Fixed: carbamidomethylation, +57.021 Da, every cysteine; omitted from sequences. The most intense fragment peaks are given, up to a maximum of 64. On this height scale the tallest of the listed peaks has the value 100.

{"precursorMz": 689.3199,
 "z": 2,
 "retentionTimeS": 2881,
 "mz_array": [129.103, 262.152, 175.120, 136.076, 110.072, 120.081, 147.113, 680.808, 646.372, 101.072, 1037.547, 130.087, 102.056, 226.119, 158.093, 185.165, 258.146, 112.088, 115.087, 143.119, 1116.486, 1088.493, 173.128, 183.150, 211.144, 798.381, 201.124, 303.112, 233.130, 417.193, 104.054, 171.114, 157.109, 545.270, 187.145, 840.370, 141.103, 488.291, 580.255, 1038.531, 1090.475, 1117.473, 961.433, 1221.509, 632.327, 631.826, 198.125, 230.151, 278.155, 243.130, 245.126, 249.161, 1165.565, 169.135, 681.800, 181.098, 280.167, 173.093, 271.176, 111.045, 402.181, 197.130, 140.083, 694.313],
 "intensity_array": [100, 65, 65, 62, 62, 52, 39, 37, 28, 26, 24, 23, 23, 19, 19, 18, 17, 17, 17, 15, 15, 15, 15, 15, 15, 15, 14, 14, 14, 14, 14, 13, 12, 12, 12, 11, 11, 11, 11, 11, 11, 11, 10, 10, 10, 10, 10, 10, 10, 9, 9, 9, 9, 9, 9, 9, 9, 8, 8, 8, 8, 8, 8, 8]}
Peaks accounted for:
175.120	y_1
262.152	y_2
798.381	y_6
961.433	y_7
1090.475	y_8
1221.509	y_9
417.193	b_3
580.255	b_4
840.370	b_6
1116.486	b_8
157.109	y_1-H2O
158.093	y_1-NH3
245.126	y_2-NH3
1088.493	a_8
680.808	precursor-NH3²⁺
102.056	imm E
104.054	imm M
112.088	imm R-NH3
120.081	imm F
136.076	imm Y
Putative IDs: {"RMEYPYFESR": 0.99}
Mods: none
Theoretical neutral mass: 1376.6183 Da
Intensity explained: 40%
Bond coverage: 7 of 9
Measured neutral mass: 1376.625 Da
Order taken from the database: P5-Y6, F7-E8

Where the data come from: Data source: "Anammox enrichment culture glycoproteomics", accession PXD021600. The study's record names Candidatus Kuenenia stuttgartensis and Candidatus Brocadia sapporoensis. Sample conditions: material: enrichment culture biomass. The proteins underwent trypsin digestion. The instrument in this experiment was Q Exactive; ions were fragmented by HCD.